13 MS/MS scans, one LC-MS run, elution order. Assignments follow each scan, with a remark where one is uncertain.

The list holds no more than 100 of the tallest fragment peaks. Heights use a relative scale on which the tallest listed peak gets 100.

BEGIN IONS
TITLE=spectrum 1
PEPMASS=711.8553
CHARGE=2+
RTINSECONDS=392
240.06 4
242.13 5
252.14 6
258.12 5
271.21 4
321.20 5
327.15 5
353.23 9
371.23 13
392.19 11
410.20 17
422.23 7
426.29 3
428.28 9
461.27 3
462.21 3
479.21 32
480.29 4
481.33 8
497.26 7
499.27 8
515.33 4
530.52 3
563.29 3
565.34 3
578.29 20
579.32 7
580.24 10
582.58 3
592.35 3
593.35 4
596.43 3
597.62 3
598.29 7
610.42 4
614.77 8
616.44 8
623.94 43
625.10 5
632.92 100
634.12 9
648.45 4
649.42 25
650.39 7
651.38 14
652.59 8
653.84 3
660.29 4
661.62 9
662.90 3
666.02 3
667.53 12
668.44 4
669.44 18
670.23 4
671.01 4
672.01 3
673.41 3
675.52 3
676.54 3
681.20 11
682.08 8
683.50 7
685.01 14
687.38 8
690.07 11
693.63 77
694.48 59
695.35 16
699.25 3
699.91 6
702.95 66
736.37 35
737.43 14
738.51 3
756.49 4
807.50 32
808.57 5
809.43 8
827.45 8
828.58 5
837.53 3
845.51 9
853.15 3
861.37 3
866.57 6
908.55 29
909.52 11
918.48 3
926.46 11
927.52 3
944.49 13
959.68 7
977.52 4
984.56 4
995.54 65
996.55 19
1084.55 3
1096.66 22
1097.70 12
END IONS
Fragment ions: none
Leading candidate: none found

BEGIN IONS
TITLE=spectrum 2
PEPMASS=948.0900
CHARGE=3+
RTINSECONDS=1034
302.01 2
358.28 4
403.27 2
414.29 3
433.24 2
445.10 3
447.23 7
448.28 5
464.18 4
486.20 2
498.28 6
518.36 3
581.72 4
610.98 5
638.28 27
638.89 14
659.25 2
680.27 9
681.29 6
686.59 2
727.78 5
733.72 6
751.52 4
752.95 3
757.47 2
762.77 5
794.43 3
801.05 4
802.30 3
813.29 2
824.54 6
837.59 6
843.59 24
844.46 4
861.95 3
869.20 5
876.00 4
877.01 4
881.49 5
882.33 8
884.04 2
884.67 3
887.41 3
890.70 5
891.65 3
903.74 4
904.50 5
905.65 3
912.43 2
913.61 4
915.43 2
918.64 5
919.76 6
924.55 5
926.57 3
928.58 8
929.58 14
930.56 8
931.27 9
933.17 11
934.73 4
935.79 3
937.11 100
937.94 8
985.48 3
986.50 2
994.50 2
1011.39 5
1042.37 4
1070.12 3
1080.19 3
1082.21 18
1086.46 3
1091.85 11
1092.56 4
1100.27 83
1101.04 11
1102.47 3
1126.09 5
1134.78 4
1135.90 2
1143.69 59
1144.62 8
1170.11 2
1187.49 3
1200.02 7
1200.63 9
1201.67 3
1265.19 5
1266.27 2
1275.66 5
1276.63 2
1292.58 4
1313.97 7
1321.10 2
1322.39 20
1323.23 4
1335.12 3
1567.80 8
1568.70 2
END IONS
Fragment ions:
464.18	y3+
680.27	y5+
1275.66	y10+
638.28	y10++
937.11	y15++
994.50	y16++
1100.27	y18++
1143.69	y19++
1200.02	y20++
843.59	y21+++
1322.39	y22++
1567.80	b14+
1082.21	b19++
1276.63	y10+ isotope
1568.70	b14+ isotope
Leading candidate: AQDELSPNDPEKQDLPNRDSEC(+57.02)ER, 90%

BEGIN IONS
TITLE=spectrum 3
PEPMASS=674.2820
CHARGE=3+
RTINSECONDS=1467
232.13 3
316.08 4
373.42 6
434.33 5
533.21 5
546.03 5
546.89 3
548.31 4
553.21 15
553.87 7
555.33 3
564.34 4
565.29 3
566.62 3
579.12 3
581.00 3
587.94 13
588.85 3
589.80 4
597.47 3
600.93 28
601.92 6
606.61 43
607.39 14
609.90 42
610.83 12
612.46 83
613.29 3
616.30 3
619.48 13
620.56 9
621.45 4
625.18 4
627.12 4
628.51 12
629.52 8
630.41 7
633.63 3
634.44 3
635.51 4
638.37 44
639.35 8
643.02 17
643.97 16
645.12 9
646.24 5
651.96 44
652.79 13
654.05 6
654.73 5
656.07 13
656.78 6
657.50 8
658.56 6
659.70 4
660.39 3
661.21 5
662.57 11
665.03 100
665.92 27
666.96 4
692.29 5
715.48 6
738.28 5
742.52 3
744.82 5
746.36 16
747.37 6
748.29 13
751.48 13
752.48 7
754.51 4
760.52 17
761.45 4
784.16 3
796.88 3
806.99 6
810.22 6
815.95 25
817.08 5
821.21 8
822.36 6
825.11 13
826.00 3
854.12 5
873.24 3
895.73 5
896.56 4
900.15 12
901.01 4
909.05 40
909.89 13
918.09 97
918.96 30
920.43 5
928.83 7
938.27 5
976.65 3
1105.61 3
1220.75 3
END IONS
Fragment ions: none
Leading candidate: unassigned

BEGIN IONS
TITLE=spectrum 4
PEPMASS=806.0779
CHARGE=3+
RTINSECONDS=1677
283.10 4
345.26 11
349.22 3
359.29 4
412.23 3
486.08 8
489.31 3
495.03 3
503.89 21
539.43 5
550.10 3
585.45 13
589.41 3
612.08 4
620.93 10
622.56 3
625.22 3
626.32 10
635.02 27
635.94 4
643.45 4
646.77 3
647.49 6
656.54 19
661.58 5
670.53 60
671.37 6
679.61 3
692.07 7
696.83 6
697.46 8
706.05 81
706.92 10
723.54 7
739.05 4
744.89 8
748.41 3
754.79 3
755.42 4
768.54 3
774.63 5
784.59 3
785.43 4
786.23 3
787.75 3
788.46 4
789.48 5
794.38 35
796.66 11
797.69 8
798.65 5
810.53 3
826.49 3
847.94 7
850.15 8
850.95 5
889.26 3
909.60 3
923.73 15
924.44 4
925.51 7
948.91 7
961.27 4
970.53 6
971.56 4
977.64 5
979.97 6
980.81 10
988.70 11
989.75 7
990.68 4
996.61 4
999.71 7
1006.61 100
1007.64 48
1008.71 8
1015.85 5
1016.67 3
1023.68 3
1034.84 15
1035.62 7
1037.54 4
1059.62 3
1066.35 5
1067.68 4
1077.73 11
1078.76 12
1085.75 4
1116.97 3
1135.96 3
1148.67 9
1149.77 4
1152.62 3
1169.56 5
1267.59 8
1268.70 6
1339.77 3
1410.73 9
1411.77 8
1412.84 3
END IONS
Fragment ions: none
Leading candidate: none found

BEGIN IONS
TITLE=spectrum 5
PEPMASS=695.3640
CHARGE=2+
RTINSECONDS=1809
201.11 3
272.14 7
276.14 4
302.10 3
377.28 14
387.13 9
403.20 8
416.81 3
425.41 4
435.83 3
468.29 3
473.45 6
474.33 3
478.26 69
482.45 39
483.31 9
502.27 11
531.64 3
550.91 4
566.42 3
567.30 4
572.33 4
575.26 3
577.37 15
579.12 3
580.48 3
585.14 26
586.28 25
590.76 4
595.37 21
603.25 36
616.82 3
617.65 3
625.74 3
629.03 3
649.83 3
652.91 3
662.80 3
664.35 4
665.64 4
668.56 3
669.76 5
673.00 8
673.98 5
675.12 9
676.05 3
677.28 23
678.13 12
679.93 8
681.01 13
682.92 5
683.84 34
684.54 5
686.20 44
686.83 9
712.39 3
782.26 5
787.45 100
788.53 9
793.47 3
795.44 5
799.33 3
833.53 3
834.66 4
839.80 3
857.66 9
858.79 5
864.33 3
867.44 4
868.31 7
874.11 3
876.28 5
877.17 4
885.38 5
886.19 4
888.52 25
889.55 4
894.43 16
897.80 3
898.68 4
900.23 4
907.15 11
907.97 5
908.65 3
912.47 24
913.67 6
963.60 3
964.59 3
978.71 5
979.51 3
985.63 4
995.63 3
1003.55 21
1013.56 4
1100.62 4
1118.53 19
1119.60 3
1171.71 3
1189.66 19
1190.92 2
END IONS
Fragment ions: none
Leading candidate: unassigned

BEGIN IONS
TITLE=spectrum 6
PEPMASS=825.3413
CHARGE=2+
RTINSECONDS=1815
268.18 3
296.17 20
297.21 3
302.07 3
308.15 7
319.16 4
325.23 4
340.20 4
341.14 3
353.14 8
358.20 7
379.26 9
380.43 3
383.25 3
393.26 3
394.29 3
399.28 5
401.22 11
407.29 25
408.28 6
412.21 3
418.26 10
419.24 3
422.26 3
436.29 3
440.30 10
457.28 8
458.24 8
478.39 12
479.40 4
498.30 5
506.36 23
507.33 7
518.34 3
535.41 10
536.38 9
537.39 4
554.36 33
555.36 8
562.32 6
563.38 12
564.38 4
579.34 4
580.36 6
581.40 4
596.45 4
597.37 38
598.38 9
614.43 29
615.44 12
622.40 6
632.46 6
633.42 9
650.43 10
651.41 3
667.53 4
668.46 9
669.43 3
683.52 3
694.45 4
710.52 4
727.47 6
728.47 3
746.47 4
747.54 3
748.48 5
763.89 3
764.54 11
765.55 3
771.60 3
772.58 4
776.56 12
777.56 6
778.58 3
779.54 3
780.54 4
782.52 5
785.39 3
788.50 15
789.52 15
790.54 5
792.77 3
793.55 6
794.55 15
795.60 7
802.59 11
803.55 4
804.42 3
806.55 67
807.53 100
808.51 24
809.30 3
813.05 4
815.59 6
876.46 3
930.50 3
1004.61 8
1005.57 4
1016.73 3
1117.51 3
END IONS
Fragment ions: none
Leading candidate: unknown

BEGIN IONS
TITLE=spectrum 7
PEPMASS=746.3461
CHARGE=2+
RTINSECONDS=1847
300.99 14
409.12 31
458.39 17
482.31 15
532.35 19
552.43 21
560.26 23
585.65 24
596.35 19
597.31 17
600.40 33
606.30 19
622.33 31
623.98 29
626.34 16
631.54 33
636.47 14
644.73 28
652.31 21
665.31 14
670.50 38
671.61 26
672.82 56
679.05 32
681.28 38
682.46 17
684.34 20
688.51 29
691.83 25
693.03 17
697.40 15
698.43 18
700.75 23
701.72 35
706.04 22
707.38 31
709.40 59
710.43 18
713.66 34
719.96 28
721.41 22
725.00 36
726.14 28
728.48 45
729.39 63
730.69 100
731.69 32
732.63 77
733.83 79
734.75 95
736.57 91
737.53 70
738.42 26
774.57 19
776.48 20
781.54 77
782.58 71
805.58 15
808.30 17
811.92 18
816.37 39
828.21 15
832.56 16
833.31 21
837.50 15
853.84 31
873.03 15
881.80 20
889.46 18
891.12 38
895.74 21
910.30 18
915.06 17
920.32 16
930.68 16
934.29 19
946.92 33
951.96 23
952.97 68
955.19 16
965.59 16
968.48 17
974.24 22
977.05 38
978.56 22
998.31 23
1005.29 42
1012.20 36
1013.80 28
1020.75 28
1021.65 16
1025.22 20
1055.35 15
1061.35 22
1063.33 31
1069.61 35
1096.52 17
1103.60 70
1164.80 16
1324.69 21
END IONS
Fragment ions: none
Leading candidate: unknown

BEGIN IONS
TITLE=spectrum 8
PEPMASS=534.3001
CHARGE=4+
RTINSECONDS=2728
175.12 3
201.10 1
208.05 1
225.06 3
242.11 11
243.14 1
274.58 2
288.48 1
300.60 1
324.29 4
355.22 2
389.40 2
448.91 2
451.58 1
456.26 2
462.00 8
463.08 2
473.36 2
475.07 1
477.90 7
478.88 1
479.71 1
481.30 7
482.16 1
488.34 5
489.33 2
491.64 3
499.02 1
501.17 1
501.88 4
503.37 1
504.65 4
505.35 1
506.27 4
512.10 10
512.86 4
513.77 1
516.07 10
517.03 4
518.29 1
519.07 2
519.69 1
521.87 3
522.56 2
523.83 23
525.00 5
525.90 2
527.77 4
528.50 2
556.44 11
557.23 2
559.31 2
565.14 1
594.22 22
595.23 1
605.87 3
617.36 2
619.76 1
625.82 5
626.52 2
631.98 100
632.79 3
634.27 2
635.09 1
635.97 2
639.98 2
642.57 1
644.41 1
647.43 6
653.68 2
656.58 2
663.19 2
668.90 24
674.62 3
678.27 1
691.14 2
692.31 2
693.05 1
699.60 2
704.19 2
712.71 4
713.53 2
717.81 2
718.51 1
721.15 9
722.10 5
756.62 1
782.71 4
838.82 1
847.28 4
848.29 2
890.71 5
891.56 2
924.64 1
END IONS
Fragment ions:
175.12	y1+
890.71	y14++
594.22	y14+++
631.98	y15+++
242.11	b2+
355.22	b3+
668.90	b11++
516.07	y12-H2O+++ or y8-H2O++
Leading candidate: IQLSEEEEQHLQLLLRR, 85%; alternatively another sequence or form, 15%

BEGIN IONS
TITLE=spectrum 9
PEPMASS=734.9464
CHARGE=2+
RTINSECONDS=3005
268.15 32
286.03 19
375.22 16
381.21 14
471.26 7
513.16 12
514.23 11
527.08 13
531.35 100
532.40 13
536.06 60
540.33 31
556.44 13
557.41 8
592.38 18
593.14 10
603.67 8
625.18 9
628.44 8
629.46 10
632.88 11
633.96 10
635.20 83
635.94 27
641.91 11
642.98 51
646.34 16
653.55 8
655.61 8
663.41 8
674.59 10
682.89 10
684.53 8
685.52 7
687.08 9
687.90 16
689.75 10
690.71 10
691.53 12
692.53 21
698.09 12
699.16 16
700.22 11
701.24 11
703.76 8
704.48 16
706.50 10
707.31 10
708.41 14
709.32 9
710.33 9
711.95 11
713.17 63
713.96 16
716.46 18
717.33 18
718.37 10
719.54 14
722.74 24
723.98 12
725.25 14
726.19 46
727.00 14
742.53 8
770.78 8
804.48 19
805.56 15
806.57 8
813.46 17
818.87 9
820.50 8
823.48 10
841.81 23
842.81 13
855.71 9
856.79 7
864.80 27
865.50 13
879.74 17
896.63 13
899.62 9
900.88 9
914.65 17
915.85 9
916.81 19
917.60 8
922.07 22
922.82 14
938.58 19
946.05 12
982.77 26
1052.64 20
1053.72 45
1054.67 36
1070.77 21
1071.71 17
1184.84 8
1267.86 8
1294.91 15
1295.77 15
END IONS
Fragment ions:
531.35	y4+
646.34	y5+
1070.77	y9+
536.06	y9++
592.38	y10++
642.98	y11++
286.03	b3+
710.33	b7+
823.48	b8+
938.58	b9+
1294.91	b12+
628.44	y5-H2O+
742.53	y6-NH3+
1267.86	y11-NH3+
268.15	b3-H2O+
381.21	b4-H2O+
692.53	b7-H2O+
726.19	precursor-H2O++
532.40	y4+ isotope
1071.71	y9+ isotope
1295.77	b12+ isotope
Leading candidate: AITLPTLLDTVRR, 98%

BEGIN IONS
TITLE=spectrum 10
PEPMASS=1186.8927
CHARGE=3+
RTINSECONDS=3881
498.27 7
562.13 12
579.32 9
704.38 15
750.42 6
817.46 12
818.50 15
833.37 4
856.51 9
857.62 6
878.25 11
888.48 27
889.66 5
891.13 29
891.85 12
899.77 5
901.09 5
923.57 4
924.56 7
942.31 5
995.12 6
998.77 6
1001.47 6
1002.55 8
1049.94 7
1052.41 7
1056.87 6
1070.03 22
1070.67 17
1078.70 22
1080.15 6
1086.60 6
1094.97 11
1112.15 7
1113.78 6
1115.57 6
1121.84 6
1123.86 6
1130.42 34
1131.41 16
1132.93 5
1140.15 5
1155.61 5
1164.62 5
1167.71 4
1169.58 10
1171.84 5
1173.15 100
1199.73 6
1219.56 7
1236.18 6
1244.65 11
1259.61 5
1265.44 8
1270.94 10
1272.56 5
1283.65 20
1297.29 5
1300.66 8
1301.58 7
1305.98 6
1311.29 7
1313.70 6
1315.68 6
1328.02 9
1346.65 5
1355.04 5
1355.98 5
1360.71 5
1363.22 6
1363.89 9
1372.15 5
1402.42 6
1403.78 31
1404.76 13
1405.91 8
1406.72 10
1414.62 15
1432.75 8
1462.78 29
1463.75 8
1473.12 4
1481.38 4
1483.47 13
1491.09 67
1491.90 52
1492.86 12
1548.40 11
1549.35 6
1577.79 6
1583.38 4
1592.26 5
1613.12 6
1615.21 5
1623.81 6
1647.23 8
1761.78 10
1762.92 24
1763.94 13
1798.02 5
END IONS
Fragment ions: none
Leading candidate: none found

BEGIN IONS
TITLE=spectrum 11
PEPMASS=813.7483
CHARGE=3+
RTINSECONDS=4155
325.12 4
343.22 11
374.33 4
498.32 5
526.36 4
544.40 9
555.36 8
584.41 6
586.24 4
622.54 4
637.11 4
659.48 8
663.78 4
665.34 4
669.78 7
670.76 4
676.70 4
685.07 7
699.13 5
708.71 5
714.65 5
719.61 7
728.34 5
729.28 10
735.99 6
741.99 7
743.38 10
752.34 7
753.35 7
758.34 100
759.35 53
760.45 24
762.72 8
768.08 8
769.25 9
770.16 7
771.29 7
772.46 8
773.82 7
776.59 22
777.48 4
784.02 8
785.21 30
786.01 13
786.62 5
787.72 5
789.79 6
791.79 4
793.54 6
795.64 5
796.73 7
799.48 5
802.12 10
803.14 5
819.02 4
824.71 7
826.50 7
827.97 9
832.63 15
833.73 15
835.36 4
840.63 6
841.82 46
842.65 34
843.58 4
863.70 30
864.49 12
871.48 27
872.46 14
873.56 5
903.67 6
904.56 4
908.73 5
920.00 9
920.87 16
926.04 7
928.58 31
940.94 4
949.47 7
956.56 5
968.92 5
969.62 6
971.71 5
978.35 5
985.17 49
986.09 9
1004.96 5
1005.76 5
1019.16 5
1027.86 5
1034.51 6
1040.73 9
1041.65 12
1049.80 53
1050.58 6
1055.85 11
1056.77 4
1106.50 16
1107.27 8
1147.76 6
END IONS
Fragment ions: none
Leading candidate: unassigned

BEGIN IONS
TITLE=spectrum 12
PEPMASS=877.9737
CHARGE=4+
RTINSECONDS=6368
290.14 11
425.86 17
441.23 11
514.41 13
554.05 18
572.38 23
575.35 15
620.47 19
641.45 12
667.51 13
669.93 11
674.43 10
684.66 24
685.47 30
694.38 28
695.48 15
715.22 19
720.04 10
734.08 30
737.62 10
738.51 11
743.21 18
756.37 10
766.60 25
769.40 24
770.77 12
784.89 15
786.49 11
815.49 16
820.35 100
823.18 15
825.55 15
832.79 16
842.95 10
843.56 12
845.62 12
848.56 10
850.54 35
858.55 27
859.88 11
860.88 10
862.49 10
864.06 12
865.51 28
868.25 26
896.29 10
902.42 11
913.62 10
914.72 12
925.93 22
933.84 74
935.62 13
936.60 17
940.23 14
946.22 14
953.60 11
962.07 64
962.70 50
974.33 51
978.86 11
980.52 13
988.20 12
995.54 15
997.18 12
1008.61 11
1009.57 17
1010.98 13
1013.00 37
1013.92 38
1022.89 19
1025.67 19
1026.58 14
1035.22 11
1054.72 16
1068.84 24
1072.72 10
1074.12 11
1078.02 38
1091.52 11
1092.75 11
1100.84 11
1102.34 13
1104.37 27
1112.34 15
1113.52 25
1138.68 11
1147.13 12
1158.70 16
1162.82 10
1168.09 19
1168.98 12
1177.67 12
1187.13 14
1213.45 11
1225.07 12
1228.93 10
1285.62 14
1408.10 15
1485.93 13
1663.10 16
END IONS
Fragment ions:
694.38	y6+
850.54	y7+
684.66	y12++
820.35	y15++
933.84	y17++
962.07	y18++
572.38	b5+
685.47	b6+
843.56	b8+
1285.62	b12+
1485.93	b14+
667.51	b6-H2O+
825.55	b8-H2O+
1025.67	b10-H2O+
1138.68	b11-H2O+
1013.00	y19++ or b20-H2O++
695.48	y6+ isotope
1026.58	b10-H2O+ isotope
Leading candidate: SELLELGTTVIEAETGNLTAVGAYLLRPYATSR, 90%

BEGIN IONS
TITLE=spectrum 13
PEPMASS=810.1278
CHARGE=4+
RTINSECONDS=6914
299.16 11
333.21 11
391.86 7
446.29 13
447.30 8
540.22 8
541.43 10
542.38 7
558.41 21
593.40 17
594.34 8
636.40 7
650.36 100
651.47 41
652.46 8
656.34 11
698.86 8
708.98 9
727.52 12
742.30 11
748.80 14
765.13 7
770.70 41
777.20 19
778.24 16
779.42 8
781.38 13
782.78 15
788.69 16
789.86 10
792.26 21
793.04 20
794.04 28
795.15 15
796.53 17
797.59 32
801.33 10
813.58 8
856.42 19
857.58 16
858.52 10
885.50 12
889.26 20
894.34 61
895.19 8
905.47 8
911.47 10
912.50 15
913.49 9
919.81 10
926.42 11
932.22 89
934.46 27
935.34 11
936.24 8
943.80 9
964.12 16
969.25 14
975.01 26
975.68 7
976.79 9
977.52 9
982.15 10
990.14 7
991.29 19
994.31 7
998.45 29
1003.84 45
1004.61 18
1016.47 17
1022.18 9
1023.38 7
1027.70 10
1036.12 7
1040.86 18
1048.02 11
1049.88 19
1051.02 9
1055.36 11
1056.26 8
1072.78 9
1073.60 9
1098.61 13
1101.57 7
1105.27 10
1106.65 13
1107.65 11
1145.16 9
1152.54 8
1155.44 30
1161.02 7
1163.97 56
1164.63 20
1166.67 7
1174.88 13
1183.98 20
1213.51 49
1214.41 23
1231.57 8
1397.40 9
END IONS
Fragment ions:
796.53	y8+
905.47	y19++
1106.65	y23++
797.59	b8+
794.04	b17++
1166.67	y12-NH3+
Leading candidate: LWALAQGGGDGDDDGSAVPASNGTTKSGSVFSGR, 75%; alternatively another sequence or form, 25%

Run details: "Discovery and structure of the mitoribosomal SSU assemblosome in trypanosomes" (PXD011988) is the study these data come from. Species: Trypanosoma brucei brucei TREU927. The enzyme used for digestion was trypsin. The instrument used was LTQ Orbitrap Elite. Fragments were measured at unit resolution, so match them within 0.5 m/z.